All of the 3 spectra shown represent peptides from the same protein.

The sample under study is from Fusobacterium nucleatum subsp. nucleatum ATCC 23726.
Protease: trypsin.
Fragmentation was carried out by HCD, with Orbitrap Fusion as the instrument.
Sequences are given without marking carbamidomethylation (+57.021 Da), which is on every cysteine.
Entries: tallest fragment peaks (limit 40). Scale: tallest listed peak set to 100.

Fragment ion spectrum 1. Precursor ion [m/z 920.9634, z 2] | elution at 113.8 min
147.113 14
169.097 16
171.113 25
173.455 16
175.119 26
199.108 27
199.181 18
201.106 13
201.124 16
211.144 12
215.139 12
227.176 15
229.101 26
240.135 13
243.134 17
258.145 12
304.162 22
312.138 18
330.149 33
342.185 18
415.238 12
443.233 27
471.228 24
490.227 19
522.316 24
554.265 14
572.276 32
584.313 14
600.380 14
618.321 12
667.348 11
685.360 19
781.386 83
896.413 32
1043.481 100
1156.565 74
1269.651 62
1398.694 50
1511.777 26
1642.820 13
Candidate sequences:
* TPMLELIFDYKGEER - 99%
Fragment assignments: y1 at 175.119 | y2 at 304.162 | y4 at 490.227 | y5 at 618.321 | y6 at 781.386 | y7 at 896.413 | y8 at 1043.481 | y9 at 1156.565 | y10 at 1269.651 | y11 at 1398.694 | y12 at 1511.777 | y13 at 1642.820 | b2 at 199.108 | b3 at 330.149 | b4 at 443.233 | b5 at 572.276 | b6 at 685.360 | b3-H2O at 312.138 | b5-H2O at 554.265 | b6-H2O at 667.348 | a2 at 171.113 | a4 at 415.238 | int. LI-CO at 199.181 | int. PM-CO at 201.106 | int. LE-CO at 215.139 | int. LI at 227.176 | int. PM at 229.101 | int. LE at 243.134 | int. PML at 342.185 | int. PMLE at 471.228 | int. PMLEL at 584.313

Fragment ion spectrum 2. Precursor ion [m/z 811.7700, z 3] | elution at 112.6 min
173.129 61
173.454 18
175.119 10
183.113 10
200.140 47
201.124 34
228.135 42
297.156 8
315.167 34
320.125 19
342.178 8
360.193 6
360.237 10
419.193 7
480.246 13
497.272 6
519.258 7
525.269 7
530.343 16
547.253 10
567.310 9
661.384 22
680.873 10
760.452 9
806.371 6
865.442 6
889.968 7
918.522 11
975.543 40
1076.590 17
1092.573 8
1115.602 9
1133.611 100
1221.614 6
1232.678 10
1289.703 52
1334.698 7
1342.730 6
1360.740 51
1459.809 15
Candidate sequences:
* SLNLNIDGFVAGVGTGGTVMGIGKR - 99%
Fragment assignments: y1 at 175.119 | y3 at 360.237 | y5 at 530.343 | y6 at 661.384 | y7 at 760.452 | y9 at 918.522 | y10 at 975.543 | y11 at 1076.590 | y12 at 1133.611 | y12++ at 567.310 | y13 at 1232.678 | y14 at 1289.703 | y15 at 1360.740 | y15++ at 680.873 | y16 at 1459.809 | y19++ at 889.968 | b2 at 201.124 | b3 at 315.167 | y12-H2O at 1115.602 | y15-H2O at 1342.730 | b2-H2O at 183.113 | b3-H2O at 297.156 | b5-NH3 at 525.269 | a2 at 173.129 | int. LN-CO at 200.140 | int. LN at 228.135 | int. DGF at 320.125 | int. NLN at 342.178 | int. DGFV at 419.193

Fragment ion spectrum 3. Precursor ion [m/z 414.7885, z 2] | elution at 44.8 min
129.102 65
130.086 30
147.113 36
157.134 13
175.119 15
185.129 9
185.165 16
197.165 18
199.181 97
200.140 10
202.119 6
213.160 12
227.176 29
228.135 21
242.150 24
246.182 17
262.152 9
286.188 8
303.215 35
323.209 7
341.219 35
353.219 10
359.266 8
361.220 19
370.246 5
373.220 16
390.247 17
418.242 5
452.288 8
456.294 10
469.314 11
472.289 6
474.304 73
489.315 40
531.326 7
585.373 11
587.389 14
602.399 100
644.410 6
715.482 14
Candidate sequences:
* IILVSRK - 99%
Fragment assignments: y1 at 147.113 | y2 at 303.215 | y3 at 390.247 | y4 at 489.315 | y5 at 602.399 | y6 at 715.482 | b2 at 227.176 | y1-H2O at 129.102 | y1-NH3 at 130.086 | y2-NH3 at 286.188 | y3-NH3 at 373.220 | y4-NH3 at 472.289 | y5-NH3 at 585.373 | a2 at 199.181 | int. LV-CO at 185.165 | int. LV at 213.160 | int. LVSR at 456.294

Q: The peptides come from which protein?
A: Pyridoxal-phosphate dependent protein (srpG2, D5RAF5).

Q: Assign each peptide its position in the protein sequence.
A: TPMLELIFDYKGEER (16-30), IILVSRK (115-121), SLNLNIDGFVAGVGTGGTVMGIGKR (171-195).

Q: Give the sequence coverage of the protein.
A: The covered part amounts to 47 of 336 residues (14%).